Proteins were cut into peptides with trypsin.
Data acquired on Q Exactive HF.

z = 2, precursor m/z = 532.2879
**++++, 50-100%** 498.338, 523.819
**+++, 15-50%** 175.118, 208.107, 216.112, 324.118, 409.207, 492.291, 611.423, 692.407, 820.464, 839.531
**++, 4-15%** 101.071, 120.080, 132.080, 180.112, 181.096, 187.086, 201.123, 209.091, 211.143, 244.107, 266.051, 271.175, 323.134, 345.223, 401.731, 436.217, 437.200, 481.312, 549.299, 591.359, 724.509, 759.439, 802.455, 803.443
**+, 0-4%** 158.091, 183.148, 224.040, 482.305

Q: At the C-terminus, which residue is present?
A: Arginine, i.e. R.

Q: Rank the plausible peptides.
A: GWQTVFGLR, 0.99

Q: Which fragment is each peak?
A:
175.118,y1
692.407,y6
820.464,y7
492.291,y4
216.112,a2
244.107,b2
591.359,y5
101.071,immonium Q
345.223,y3
120.080,immonium F
803.443,y7-NH3
401.731,y7-H2O^2
271.175,y2-NH3
802.455,y7-H2O
158.091,y1-NH3
Probable second peptide in the scan: QPDLIPLLR (2+), giving y4 498.338, y5 611.423, y6 724.509, y7 839.531